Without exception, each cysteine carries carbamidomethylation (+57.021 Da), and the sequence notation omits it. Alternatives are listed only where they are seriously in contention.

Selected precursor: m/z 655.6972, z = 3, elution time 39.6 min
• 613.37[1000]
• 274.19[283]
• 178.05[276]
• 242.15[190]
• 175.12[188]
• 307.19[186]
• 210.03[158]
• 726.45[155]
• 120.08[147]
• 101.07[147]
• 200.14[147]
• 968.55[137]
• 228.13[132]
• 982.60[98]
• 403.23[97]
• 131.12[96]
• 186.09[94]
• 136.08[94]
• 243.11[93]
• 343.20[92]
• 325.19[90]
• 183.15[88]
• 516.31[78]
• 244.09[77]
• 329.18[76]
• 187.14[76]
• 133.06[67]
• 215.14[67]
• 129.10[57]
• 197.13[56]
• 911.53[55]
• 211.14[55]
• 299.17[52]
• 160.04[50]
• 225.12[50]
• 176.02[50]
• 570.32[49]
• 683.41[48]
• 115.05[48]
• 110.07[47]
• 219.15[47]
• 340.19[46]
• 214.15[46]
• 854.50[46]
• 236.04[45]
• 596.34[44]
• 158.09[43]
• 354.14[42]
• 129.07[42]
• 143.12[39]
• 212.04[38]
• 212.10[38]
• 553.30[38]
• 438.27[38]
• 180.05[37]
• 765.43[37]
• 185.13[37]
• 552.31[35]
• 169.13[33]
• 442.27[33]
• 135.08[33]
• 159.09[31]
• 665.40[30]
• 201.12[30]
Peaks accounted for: 175.12 (y1+ +R); 274.19 (y2+ +V); 403.23 (y3+ +E); 516.31 (y4+ +L); 613.37 (y5+ +P); 307.19 (y5++); 726.45 (y6+ +I); 854.50 (y7+ +Q); 911.53 (y8+ +G); 968.55 (y9+ +G); 242.15 (b2+ +LQ); 343.20 (b3+ +T); 570.32 (b5+ +IN); 683.41 (b6+ +L); 158.09 (y1-NH3+); 596.34 (y5-NH3+); 225.12 (b2-NH3+); 325.19 (b3-H2O+); 438.27 (b4-H2O+); 552.31 (b5-H2O+); 553.30 (b5-NH3+); 665.40 (b6-H2O+); 214.15 (a2+); 115.05 (GG internal); 183.15 (IP-CO internal); 185.13 (LA internal); 186.09 (QG internal); 187.14 (TI-CO internal); 197.13 (TI-H2O internal); 200.14 (IN-CO internal); 211.14 (IP internal); 215.14 (TI internal); 228.13 (IN internal); 243.11 (QGG internal); 244.09 (DQ internal); 299.17 (NLA internal); 329.18 (TIN internal); 340.19 (PLE internal); 442.27 (TINL internal); 101.07 (imm Q)
Candidate sequences:
  LQTINLADQGGQIPLEVR | 0.99
Molecular formula: C85H145N25O28
Calculated monoisotopic mass: 1964.0691 Da
Error: +0.3 ppm
Explained intensity: 73%
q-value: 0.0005
Neutral mass: 1964.070 Da

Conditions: Species sampled: Macrostomum lignano. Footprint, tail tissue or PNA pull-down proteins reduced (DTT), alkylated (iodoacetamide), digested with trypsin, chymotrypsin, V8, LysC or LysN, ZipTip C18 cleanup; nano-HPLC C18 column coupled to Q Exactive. Experimental condition: strain: DV1; material: adhesive footprints. The sample was digested using trypsin. Instrument: Q Exactive (fragmentation by HCD).